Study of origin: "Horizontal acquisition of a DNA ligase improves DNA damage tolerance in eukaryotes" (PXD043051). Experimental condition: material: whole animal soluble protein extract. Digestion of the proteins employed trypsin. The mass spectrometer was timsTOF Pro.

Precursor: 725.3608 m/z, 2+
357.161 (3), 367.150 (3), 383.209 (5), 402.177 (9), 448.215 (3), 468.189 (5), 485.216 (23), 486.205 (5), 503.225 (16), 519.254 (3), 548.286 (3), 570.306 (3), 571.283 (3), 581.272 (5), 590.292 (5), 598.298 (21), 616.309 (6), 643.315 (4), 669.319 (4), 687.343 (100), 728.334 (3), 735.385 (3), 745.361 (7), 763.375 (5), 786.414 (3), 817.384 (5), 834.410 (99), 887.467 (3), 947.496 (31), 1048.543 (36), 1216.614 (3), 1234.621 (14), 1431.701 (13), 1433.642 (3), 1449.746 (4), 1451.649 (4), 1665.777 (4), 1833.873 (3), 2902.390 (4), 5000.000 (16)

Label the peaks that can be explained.
448.215: y4 | 519.254: y5 | 590.292: y6 | 687.343: y7 | 834.410: y8 | 947.496: y9 | 1048.543: y10 | 1234.621: y11 | 402.177: b3 | 503.225: b4 | 616.309: b5 | 763.375: b6 | 817.384: y8-17 | 1216.614: y11-18 | 485.216: b4-18 | 598.298: b5-18 | 745.361: b6-18 | 735.385: a6 | 548.286: internal WTIF

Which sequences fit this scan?
#1 TNWTIFPAATDGR	very strong, 99%

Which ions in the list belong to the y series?
y4, y5, y6, y7, y8, y9, y10 and y11.

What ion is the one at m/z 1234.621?
At m/z 1234.621 the ion is y11, which denotes the last 11 residues (WTIFPAATDGR), charge 1+.

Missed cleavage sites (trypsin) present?
Count: 0.

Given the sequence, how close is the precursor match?
With a calculated m/z of 725.3597, the error comes to +1.5 ppm.